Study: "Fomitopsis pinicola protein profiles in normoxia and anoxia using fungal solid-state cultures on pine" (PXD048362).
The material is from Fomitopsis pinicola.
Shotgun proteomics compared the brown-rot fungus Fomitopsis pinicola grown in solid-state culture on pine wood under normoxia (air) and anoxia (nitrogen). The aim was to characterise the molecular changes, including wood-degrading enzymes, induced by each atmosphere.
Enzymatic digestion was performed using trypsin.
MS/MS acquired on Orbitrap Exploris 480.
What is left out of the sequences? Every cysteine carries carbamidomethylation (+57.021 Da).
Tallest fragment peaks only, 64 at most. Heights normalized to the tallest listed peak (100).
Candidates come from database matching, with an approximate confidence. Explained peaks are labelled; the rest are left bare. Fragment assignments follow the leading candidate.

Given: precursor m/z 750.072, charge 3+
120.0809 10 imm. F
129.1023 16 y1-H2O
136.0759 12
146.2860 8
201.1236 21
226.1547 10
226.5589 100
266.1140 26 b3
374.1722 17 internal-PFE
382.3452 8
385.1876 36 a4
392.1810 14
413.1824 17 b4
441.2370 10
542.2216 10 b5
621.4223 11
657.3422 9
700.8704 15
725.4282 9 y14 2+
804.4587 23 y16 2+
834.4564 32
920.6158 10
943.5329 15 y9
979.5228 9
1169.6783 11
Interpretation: (pyro)-QGPFEVGTAPIPKPGPGEVLFK
Reliability: highly likely
Molecular formula: C107H162N24O29 | Calculated monoisotopic mass: 2247.1940 Da | Cleavages seen: 6 of 21 | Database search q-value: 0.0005 | Protein match: Enoyl reductase (ER) domain-containing protein (FOMPIDRAFT_1023738, S8FFX6) | Residues: 13-34 | Measured neutral mass: 2247.194 Da